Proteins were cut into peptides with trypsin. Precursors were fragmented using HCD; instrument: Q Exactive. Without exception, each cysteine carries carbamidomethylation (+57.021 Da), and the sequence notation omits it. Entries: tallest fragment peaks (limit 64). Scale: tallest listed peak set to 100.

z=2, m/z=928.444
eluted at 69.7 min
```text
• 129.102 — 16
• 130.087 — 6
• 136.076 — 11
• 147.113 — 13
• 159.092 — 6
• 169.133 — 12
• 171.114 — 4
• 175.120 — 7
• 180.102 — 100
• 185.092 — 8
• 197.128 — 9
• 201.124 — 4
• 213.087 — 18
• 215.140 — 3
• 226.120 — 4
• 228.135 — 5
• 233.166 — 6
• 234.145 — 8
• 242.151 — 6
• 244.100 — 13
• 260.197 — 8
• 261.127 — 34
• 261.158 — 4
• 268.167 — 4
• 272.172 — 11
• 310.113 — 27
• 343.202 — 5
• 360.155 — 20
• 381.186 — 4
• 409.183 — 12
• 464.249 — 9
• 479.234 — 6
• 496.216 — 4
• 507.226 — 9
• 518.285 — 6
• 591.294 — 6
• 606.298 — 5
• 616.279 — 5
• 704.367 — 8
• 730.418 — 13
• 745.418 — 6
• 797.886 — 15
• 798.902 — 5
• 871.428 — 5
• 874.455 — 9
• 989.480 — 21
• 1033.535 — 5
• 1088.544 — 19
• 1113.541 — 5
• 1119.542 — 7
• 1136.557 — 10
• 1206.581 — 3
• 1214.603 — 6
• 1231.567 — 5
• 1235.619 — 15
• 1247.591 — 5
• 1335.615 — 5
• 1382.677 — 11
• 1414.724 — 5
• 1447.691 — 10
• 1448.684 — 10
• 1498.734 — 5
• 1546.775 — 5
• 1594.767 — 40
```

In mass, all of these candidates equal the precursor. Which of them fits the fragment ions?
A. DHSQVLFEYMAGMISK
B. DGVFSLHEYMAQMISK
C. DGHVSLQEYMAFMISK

It is C, DGHVSLQEYMAFMISK. Compare the matched b and y ions: 2 for A, 2 for B and 10 for C.

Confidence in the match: probable, 90%
Labelled peaks:
129.102,y1-H2O
130.087,y1-NH3
136.076,imm(Y)
147.113,y1
234.145,y2
310.113,b3
381.186,a4
409.183,b4
496.216,b5
591.294,b6-H2O
616.279,b11++
1119.542,y9
1247.591,y10
1447.691,y12
1448.684,y12 M+1
1546.775,y13
Probable second peptide in the scan: LM[Oxidation]PDFFVDENLEEIK, 2+, precursor 927.95. Ions: y2 260.197, b2 261.127, y4 518.285, y7 874.455, y8 989.480, y9 1088.544, y10 1235.619, y11 1382.677, y13 1594.767